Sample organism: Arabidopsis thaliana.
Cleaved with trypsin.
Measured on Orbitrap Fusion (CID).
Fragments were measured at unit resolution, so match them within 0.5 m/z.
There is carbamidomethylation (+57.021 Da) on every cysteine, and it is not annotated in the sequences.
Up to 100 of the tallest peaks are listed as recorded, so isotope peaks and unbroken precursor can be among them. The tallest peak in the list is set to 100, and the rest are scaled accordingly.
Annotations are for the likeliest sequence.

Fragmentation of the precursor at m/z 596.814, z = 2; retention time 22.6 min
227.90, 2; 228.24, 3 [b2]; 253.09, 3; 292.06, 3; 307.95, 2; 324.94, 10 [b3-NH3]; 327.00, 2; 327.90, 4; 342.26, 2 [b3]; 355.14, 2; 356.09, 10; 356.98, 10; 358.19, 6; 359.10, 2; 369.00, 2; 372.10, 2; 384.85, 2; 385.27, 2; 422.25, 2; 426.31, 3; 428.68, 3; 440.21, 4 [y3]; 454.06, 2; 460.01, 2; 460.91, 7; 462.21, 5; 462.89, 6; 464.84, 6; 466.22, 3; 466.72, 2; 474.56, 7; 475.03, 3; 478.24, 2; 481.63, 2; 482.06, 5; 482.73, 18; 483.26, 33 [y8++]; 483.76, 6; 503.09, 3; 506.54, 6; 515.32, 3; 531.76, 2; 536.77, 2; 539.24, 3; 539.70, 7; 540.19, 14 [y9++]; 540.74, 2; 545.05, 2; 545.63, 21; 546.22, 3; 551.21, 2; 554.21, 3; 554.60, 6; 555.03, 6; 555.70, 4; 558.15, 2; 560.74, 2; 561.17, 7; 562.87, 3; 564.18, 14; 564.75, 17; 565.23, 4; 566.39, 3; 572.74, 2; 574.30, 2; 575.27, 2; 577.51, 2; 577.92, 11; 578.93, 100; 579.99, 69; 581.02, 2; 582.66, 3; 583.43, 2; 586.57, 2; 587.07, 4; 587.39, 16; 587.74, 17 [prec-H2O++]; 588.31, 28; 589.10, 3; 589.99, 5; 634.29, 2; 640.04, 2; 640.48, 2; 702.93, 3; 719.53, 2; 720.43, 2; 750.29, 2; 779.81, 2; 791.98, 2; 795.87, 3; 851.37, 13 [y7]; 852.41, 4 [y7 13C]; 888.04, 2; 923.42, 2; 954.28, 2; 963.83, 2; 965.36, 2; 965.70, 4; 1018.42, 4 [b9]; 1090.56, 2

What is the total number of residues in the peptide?
Peptide length = 10 residues.

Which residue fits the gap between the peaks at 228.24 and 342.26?
With a residue mass of 114.04, asparagine (N) matches the gap of 114.02.

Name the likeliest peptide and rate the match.
INNPNSLQHR, probability 98%

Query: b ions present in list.
b2, b3 and b9.